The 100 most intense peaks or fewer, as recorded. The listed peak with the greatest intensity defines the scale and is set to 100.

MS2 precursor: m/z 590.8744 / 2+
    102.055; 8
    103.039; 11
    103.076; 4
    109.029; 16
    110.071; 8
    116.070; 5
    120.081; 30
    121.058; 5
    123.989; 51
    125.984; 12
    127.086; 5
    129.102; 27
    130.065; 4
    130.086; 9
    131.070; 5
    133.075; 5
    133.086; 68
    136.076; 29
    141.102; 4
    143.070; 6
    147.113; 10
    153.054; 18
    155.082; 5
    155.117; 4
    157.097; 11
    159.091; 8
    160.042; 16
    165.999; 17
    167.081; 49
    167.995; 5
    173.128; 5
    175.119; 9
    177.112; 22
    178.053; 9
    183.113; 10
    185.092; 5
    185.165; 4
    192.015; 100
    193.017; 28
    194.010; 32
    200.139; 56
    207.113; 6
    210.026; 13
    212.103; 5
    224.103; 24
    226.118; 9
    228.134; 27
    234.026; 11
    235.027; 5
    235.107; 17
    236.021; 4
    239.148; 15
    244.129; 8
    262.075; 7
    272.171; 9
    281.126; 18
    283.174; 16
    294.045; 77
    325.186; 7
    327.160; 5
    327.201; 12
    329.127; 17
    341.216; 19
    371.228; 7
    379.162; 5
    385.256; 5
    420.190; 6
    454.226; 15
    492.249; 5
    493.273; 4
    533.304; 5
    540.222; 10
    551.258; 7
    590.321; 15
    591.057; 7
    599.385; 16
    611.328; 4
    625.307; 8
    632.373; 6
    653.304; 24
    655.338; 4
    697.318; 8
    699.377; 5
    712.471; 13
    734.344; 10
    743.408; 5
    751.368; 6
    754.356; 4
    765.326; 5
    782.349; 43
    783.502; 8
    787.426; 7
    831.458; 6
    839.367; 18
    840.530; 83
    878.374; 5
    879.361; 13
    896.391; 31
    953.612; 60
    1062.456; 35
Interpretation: NLLGALTLLPR [99%]
Calculated monoisotopic mass: 1179.7339 Da
Precursor error: +0.3 ppm
Backbone bonds with an ion: 8 of 10
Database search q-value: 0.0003
Measured neutral mass: 1179.734 Da
Order not shown by the fragments: N1-L2, T7-L8
What each peak is: 175.119 [y1], 200.139 [a2], 228.134 [b2], 272.171 [y2], 341.216 [b3], 385.256 [y3], 599.385 [y5], 712.471 [y6], 783.502 [y7], 840.530 [y8], 953.612 [y9]

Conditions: Digestion protease: trypsin. Where isotope peaks gave a fragment's charge, it was converted to its singly charged m/z.